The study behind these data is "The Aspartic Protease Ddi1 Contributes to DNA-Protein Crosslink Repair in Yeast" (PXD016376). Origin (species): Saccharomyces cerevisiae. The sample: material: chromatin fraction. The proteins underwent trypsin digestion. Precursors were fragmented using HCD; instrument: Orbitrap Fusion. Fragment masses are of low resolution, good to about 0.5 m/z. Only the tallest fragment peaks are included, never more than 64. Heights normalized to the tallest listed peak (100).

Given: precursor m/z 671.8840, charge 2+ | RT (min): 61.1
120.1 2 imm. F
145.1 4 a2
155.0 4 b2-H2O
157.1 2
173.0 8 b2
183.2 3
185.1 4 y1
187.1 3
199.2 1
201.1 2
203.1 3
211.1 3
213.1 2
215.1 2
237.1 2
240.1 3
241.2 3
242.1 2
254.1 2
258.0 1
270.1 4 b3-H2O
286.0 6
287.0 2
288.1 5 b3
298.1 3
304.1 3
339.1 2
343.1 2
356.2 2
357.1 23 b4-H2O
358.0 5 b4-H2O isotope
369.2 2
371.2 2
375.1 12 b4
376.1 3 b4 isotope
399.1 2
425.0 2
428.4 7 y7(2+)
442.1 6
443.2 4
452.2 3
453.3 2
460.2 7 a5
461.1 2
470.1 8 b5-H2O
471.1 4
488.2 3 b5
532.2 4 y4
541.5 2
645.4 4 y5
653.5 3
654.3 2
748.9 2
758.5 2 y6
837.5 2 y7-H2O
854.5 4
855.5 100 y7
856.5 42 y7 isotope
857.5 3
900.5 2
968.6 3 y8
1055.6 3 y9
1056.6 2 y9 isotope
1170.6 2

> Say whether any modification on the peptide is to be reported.
Yes. Present: a heavy SILAC label on R12.

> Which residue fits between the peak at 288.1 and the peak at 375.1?
The difference is 87.0, which corresponds to serine (S), residue mass 87.0.

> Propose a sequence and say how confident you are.
ATDSIPIIFTVR[+10.0083]
Confidence in the match: 0.99

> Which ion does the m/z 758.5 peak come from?
That's y6 at m/z 758.5, in other words the last 6 residues (IIFTVR), charge 1+.

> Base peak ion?
m/z 855.5: y7, the last 7 residues (PIIFTVR), charge 1+.

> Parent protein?
Pentafunctional AROM polypeptide (ARO1, P08566), residues 1128 to 1139.

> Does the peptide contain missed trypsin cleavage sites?
No, none.